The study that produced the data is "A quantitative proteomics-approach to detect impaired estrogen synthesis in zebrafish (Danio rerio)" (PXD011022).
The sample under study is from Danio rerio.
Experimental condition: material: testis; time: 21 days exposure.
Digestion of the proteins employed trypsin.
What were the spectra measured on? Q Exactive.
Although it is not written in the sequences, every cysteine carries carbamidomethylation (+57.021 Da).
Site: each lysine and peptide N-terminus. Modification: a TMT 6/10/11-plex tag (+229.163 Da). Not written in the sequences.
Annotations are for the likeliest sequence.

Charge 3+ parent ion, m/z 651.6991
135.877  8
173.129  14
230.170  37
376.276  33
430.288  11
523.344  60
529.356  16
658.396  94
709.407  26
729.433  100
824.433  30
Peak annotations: 376.28 is y1+ +K; 523.34 is y2+ +F; 709.41 is y4+ +GE; 824.43 is y5+ +D; 430.29 is b2+ +LS; 529.36 is b3+ +V; 658.40 is b4+ +E; 729.43 is b5+ +A; 230.17 is tag ion
Interpretation: LSVEALSSLDGEFK - high, 99%
Molecular formula: C82[13C]8H147N17[15N]2O28
Theoretical neutral mass: 1952.0872 Da
Matched intensity: 95%
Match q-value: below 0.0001
Protein: creatine kinase (ckma, A2BHA3)
Residues: 157-170
Neutral mass: 1952.075 Da